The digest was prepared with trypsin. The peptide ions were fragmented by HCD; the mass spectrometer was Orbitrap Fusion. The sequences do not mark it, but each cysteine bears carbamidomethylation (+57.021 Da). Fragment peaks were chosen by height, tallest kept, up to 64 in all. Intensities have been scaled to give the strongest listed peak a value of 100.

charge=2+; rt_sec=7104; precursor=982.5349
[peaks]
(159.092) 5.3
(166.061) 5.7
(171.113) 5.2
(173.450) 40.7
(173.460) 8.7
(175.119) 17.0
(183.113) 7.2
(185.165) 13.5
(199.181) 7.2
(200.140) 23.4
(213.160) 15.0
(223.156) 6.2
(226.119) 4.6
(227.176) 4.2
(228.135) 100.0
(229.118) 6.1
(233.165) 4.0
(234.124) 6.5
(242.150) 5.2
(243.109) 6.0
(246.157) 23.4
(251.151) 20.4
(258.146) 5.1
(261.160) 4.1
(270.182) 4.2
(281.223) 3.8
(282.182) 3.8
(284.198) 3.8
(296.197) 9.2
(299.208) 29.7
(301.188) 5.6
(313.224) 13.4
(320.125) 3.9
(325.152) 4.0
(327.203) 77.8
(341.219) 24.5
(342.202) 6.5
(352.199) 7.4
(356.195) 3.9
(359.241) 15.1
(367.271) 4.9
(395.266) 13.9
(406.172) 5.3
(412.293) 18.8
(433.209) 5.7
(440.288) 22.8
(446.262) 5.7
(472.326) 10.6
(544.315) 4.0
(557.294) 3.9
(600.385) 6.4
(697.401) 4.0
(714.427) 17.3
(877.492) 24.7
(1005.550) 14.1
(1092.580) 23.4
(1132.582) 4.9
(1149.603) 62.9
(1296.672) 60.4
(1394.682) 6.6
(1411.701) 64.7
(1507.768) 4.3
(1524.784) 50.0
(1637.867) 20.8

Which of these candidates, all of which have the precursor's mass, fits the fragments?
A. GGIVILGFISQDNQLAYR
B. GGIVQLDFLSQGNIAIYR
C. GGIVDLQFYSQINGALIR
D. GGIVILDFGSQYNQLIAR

Selected: D, GGIVILDFGSQYNQLIAR.

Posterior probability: 99%
Peak annotations: 171.11 internal-GI; 175.12 y1; 185.17 internal-IV-CO; 199.18 internal-IL-CO; 200.14 a3; 213.16 internal-IV; 227.18 internal-IL; 228.14 b3; 229.12 internal-LD; 242.15 internal-QL; 243.11 internal-NQ; 246.16 y2; 270.18 internal-GIV; 299.21 a4; 320.13 internal-DFG; 327.20 b4; 342.20 internal-ILD; 356.20 internal-NQL; 359.24 y3; 406.17 internal-QYN; 412.29 a5; 433.21 internal-LDFG; 440.29 b5; 472.33 y4; 600.39 y5; 697.40 y6-NH3; 714.43 y6; 877.49 y7; 1005.55 y8; 1092.58 y9; 1132.58 y10-NH3; 1149.60 y10; 1296.67 y11; 1394.68 y12-NH3; 1411.70 y12; 1507.77 y13-NH3; 1524.78 y13; 1637.87 y14